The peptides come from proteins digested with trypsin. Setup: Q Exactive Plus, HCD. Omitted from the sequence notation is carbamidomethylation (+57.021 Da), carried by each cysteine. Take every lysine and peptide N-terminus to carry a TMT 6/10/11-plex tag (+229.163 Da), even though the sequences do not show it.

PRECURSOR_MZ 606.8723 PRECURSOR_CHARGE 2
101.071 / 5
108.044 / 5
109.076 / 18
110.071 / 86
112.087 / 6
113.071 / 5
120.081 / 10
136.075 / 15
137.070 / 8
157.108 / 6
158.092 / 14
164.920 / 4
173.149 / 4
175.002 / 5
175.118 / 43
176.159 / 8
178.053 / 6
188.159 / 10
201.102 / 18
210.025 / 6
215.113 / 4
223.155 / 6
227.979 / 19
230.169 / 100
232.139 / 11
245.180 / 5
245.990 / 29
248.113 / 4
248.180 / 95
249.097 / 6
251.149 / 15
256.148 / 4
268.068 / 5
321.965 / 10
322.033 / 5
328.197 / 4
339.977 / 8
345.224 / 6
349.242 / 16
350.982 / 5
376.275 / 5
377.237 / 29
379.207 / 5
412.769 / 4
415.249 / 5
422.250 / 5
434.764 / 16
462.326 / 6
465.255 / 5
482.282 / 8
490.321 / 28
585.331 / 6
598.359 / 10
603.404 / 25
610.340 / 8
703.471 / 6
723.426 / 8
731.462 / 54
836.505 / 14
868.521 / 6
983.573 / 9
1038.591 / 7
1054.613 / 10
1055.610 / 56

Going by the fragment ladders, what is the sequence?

From precursor m/z 606.8723 and charge 2+, the neutral mass comes to 1211.730 Da.

From the C-terminus, the y series, with water plus one proton (19.018) as its origin:
y1 175.118: +156.100 = R
y2 232.139: +57.021 = G
y3 345.224: +113.085 = L/I
y4 482.282: +137.058 = H
y5 610.340: +128.058 = Q
y6 723.426: +113.086 = L/I
y7 836.505: +113.079 = L/I
Final y -> MH+: 376.23 = F with the terminal +229.16

Start at 1.007 (a proton) and follow the b series from the N-terminus:
b1 377.237: +376.230 = F with the terminal +229.16
b2 490.321: +113.084 = L/I
b3 603.404: +113.083 = L/I
b4 731.462: +128.058 = Q
b5 868.521: +137.059 = H
Difference between MH+ less water and the last b ion: 326.21 = an unread stretch

Matched to FLLQHLGR, 1211.734 Da calc. These steps cannot tell L from I.

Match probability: 99%
Peak identities: y1 (175.118) | y2 (232.139) | y3 (345.224) | y4 (482.282) | y5 (610.340) | y6 (723.426) | y7 (836.505) | b1 (377.237) | b2 (490.321) | b3 (603.404) | b4 (731.462) | b5 (868.521) | b5^2 (434.764) | y1-18 (157.108) | y1-17 (158.092) | y2-17 (215.113) | y3-17 (328.197) | y4-17 (465.255) | a1 (349.242) | a2 (462.326) | a4 (703.471) | prec-17^2 (598.359) | internal-HL-28 (223.155) | internal-HL (251.149) | internal-LQH (379.207) | imm. Q (101.071) | imm. H (110.071) | imm. R-17 (112.087) | imm. F (120.081) | intact tag (230.169)